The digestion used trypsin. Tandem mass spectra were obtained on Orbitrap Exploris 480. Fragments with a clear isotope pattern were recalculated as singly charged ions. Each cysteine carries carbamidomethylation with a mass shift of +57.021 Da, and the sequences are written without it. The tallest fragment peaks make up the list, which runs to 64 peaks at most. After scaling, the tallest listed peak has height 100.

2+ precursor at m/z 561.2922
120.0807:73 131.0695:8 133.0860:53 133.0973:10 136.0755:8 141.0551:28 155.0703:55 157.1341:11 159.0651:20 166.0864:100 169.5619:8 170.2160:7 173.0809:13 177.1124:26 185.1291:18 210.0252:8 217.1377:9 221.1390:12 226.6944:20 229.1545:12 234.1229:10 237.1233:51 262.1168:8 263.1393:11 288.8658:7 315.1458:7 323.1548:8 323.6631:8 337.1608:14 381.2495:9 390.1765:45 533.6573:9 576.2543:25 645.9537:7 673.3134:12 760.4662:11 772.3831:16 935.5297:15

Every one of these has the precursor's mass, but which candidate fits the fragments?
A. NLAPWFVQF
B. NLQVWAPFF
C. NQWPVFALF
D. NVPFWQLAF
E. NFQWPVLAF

E

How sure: 0.99
Fragment annotation: y1 166.0864; y2 237.1233; b2 262.1168; b3 390.1765; b4 576.2543; b5 673.3134; b6 772.3831; a2 234.1229; internal LA-CO 157.1341; internal LA 185.1291; internal QW 315.1458; internal PVLA 381.2495; imm. F 120.0807